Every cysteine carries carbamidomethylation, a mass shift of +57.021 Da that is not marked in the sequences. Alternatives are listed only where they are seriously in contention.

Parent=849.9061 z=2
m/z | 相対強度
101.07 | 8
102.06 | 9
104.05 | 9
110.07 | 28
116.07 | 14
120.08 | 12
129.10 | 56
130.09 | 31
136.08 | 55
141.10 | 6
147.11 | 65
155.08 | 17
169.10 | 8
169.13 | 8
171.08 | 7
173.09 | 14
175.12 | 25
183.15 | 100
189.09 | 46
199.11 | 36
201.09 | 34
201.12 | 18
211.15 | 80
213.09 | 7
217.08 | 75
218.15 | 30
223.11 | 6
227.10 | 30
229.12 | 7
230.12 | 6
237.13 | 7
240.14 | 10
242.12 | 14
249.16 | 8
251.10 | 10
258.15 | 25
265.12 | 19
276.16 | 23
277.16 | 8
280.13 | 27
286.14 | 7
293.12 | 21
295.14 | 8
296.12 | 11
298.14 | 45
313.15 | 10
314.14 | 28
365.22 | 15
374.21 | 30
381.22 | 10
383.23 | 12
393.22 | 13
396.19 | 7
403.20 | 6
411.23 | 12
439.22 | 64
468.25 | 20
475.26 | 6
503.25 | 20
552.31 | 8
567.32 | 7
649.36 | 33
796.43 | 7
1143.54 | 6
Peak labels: 147.11 -> y1+; 218.15 -> y2+; 381.22 -> y3+; 468.25 -> y4+; 567.32 -> y5+; 796.43 -> y8+; 1143.54 -> y11+; 217.08 -> b2+; 129.10 -> y1-H2O+; 130.09 -> y1-NH3+; 201.12 -> y2-NH3+; 189.09 -> a2+; 230.12 -> int GTA; 240.14 -> int AVS-H2O; 258.15 -> int AVS; 296.12 -> int PES-H2O; 314.14 -> int PES; 102.06 -> imm(E); 104.05 -> imm(M); 136.08 -> imm(Y)
Likeliest peptide: SELPESMEGTAVSYAK
Probability: 0.98
Mods: none | Calculated monoisotopic mass: 1697.7818 Da | Bonds covered: 8 of 15 | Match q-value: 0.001 | Species: Clonorchis sinensis | Precursor neutral mass: 1697.798 Da | Stretches of unproven order: S1-E2, L3-E5, S6-E8, G9-A11

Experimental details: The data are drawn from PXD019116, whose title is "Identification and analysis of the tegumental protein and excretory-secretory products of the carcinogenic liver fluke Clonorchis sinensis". Species in the dataset: Rattus norvegicus and Clonorchis sinensis. Experimental condition: time: adult stage. The enzyme used for digestion was trypsin. What were the spectra measured on? LTQ Orbitrap Elite.